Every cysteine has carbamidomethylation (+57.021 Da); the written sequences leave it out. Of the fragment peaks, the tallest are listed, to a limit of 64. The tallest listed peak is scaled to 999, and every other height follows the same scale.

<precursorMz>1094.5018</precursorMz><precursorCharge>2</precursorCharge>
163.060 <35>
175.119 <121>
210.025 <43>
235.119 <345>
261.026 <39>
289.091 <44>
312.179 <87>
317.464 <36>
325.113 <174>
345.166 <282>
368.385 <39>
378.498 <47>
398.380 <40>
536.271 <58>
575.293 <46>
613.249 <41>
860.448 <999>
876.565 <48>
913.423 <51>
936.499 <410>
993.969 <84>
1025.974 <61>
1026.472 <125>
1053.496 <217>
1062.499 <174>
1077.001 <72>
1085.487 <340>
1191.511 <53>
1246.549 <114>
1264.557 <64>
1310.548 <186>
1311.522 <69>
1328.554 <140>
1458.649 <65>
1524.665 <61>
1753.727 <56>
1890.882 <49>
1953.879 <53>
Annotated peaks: 175.12 [y1 +R] | 312.18 [y2 +H] | 536.27 [y4 +SH] | 860.45 [y7 +PNL] | 1524.67 [y13] | 913.42 [y16^2 +STL] | 1953.88 [y17 +Q] | 1025.97 [y18^2 +P] | 235.12 [b2 +HP] | 1328.55 [b12] | 993.97 [y18-CH4SO^2] | 345.17 [b3-H2O] | 1264.56 [b12-CH4SO] | 1310.55 [b12-H2O] | 1311.52 [b12-NH3] | 1062.50 [precursor-CH4SO^2] | 1085.49 [precursor-H2O^2] | 1026.47 [y18^2 13C]
Candidate: HPQSTLSNSNM[Oxidation]DPNLSHHR [fairly high]
Bonds covered: 8 of 18
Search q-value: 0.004
Precursor neutral mass: 2186.989 Da

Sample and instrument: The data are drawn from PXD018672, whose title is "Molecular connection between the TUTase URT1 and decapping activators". The sample originates from Arabidopsis thaliana. Protein cleavage by trypsin.